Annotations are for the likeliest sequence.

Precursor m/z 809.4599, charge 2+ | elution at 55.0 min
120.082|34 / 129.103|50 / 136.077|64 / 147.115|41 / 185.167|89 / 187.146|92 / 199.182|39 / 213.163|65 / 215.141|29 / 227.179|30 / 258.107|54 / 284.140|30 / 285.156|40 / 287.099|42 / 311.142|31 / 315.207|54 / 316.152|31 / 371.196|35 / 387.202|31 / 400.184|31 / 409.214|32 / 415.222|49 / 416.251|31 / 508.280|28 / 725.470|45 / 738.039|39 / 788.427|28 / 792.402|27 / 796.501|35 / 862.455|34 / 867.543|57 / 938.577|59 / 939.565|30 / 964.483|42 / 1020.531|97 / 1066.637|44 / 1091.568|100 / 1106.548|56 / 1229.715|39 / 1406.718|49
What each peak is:
y1 147.12
y3 315.21
y4 416.25
y7 725.47
y8 796.50
y9 867.54
y10 938.58
y11 1066.64
y12 1229.72
y1-H2O 129.10
b4-H2O 371.20
immonium Y 136.08
Best hit: SSTLYQAAAPVLTPAK - 99%
Modified residues: none
Calculated mass: 1616.8774 Da
Precursor error: +17.2 ppm
Share of listed intensity explained: 30%
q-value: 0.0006
Specificity: one end was not made by the enzyme
Order not shown by the fragments: S1-L4, P10-L12, P14-A15

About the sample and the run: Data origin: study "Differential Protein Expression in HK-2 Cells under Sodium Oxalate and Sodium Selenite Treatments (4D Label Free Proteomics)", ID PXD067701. The sample material stems from Homo sapiens. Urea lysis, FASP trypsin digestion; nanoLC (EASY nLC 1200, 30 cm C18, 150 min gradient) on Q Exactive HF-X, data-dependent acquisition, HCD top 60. Sample conditions: strain: HK-2; material: cells. The proteins underwent trypsin digestion. Spectra were acquired by HCD fragmentation.